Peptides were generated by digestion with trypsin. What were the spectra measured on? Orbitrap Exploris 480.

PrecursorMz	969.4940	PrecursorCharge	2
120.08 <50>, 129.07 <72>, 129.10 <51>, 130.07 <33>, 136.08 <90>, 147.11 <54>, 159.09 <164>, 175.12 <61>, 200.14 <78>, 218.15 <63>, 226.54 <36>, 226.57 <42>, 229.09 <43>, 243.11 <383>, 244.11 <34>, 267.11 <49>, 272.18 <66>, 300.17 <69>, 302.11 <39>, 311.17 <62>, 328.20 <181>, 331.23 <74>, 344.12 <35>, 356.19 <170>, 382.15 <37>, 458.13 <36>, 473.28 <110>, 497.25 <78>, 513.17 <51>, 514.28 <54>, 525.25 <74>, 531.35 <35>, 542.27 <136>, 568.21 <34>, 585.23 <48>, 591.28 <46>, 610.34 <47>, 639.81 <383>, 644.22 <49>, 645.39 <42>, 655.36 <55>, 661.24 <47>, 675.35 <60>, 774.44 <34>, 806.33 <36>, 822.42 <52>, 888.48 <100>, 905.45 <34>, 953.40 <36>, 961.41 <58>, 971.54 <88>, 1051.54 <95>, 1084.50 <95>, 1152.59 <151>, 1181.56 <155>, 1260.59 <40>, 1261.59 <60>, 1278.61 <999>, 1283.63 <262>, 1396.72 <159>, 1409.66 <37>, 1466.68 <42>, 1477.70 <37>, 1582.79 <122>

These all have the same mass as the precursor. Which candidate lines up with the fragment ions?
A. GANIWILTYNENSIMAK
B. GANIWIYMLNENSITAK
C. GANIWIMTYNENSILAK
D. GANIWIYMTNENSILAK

Result: C, GANIWIMTYNENSILAK.

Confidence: confident, 99%
Ions assigned: {"129.07": "b2", "129.10": "y1-H2O", "136.08": "imm. Y", "147.11": "y1", "159.09": "imm. W", "200.14": "y2-H2O", "218.15": "y2", "243.11": "b3", "328.20": "a4", "331.23": "y3", "356.19": "b4", "514.28": "a5", "525.25": "b5-NH3", "531.35": "y5", "542.27": "b5", "645.39": "y6", "655.36": "b6", "774.44": "y7", "888.48": "y8", "905.45": "y15^2", "1051.54": "y9", "1152.59": "y10", "1283.63": "y11", "1396.72": "y12", "1582.79": "y13"}
Apparently also in the isolation window: WDGNGMPPDFFSDINAR (2+, m/z 969.92): y1 175.12, b2 302.11, y4 473.28, b6 661.24, y6 675.35, y9 1084.50, y10 1181.56, y11 1278.61, y12 1409.66, y13 1466.68